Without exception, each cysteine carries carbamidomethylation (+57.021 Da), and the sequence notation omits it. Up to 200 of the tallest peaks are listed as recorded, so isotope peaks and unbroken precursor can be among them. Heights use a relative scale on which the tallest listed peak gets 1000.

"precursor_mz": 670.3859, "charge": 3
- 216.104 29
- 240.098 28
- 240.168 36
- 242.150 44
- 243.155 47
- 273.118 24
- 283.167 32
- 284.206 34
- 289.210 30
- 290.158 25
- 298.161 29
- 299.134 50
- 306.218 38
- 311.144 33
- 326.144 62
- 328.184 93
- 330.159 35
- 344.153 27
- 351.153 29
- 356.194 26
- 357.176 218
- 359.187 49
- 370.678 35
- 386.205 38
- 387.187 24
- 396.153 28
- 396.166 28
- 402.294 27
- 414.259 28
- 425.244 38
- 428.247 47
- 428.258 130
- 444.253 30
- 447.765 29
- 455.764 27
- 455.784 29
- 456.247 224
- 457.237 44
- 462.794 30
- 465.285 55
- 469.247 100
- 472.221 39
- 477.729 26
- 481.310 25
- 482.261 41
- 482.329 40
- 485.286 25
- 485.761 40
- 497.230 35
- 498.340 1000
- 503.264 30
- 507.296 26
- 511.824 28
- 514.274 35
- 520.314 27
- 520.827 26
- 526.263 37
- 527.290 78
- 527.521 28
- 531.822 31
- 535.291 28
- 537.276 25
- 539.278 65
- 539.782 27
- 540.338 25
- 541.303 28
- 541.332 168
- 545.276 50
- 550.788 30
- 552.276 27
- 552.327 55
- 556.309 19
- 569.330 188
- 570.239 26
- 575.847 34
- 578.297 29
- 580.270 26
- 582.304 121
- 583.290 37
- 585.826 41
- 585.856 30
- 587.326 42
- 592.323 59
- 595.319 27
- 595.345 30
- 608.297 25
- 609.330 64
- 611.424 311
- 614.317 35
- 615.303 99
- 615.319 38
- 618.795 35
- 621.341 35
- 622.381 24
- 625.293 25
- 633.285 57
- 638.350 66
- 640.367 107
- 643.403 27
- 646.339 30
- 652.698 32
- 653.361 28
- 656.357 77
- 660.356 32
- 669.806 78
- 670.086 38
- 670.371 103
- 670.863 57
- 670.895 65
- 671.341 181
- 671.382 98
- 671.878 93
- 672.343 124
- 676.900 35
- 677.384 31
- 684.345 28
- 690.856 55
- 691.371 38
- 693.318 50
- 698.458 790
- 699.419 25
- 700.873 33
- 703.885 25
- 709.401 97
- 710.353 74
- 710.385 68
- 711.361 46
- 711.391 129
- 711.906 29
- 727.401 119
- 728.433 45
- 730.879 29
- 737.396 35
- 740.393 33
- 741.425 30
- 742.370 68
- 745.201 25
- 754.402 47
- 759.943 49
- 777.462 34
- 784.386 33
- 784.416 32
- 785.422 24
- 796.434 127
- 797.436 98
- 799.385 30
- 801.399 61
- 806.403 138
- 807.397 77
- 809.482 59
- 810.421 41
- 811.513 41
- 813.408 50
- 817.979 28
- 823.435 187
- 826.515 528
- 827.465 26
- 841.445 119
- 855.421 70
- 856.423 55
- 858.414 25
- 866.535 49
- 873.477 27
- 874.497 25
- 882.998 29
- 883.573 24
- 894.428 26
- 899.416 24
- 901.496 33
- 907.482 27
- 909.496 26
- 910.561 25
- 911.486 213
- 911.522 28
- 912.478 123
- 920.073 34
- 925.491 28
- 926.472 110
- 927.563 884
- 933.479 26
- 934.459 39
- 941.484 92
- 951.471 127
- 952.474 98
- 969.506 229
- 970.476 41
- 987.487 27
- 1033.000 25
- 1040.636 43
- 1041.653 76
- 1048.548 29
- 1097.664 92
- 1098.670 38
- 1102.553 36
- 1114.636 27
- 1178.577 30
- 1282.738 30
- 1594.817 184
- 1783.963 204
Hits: {"LQDVLASNAGLTQSIPILR": 0.99}
Modified residues: none
Error: +2.1 ppm
Explained intensity: 42%
Cleavages seen: 14 of 18
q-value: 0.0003
Observed mass: 2008.136 Da
Order taken from the database: L1-Q2, P16-R19
Ion assignments: b2 (242.150), int ASN (273.118), y5²⁺ (306.218), int NAGL (356.194), b3 (357.176), int LASN (386.205), y8-NH3²⁺ (455.764), b4 (456.247), y4-NH3 (481.310), y4 (498.340), y9-H2O²⁺ (511.824), y9²⁺ (520.827), y10-H2O²⁺ (540.338), a5 (541.332), b5 (569.330), y11-H2O²⁺ (575.847), y5 (611.424), b6 (640.367), y6 (698.458), y14-H2O²⁺ (711.906), b7 (727.401), y15²⁺ (777.462), y7-NH3 (809.482), y16-H2O²⁺ (817.979), b8-H2O (823.435), y7 (826.515), b8 (841.445), b9 (912.478), y8 (927.563), b10 (969.506), y9 (1040.636), y10 (1097.664), y10+i (1098.670), y12 (1282.738)

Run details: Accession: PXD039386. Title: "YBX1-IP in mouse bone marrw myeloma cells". The sample under study is from Mus musculus. Proteins interacting with YBX1 were immunoprecipitated from total lysate of mouse bone marrow myeloma cells using a YBX1 antibody and identified by mass spectrometry. Sample conditions: material: bone marrow myeloma cells; treatment: immunoprecipitation with anti-YBX1 antibody; extract: YBX1 immunoprecipitate, in-gel trypsin digest. The proteins were cleaved with trypsin. Mass spectrometer Q Exactive HF, fragmentation CID.